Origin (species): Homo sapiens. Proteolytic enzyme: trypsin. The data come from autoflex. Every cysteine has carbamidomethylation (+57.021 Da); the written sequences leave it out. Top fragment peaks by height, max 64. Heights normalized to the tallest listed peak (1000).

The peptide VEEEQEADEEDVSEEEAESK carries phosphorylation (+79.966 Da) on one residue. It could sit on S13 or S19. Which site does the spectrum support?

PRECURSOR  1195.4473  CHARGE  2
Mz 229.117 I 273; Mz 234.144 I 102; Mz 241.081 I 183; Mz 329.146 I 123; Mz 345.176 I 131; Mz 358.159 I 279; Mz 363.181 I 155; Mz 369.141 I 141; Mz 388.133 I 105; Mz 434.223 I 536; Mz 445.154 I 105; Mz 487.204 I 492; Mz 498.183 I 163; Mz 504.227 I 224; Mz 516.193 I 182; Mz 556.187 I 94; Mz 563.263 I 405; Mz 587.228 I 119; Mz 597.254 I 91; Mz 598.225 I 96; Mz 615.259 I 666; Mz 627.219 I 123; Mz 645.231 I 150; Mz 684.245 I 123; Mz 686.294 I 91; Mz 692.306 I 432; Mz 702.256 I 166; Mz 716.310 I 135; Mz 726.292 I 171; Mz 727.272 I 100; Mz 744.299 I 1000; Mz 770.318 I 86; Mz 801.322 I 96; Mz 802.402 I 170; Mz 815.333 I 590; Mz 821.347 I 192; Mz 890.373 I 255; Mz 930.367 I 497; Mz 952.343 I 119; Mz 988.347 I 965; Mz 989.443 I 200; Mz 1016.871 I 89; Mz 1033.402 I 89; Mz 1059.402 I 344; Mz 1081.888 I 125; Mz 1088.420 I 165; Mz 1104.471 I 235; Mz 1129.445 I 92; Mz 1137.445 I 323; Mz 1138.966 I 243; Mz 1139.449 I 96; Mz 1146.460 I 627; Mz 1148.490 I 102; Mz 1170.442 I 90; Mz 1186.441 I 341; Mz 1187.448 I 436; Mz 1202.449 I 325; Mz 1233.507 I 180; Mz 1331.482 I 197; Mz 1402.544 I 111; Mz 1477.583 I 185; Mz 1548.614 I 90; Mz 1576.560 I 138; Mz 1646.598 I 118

The site that agrees with y4 at 434.223, y5 at 563.263 and y6 at 692.306 is S13 and not S19. Localized to S13: VEEEQEADEEDVS[Phospho]EEEAESK.

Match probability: 0.99
Peaks accounted for: 229.12 -> b2; 234.14 -> y2; 329.15 -> internal-QEA; 345.18 -> y3-H2O; 358.16 -> b3; 363.18 -> y3; 388.13 -> internal-EEE; 434.22 -> y4; 445.15 -> internal-EADE; 487.20 -> b4; 516.19 -> internal-EEEQ; 563.26 -> y5; 597.25 -> b5-H2O; 598.23 -> b5-NH3; 615.26 -> b5; 692.31 -> y6; 716.31 -> a6; 726.29 -> b6-H2O; 727.27 -> b6-NH3; 744.30 -> b6; 815.33 -> b7; 821.35 -> y7; 890.37 -> y8-H3PO4; 930.37 -> b8; 952.34 -> y16++; 988.35 -> y8; 989.44 -> y9-H3PO4; 1016.87 -> y17++; 1059.40 -> b9; 1104.47 -> y10-H3PO4; 1146.46 -> prec-H3PO4++; 1170.44 -> b10-H2O; 1186.44 -> prec-H2O++; 1202.45 -> y10; 1233.51 -> y11-H3PO4; 1331.48 -> y11; 1402.54 -> b12; 1477.58 -> y13-H3PO4; 1548.61 -> y14-H3PO4; 1646.60 -> y14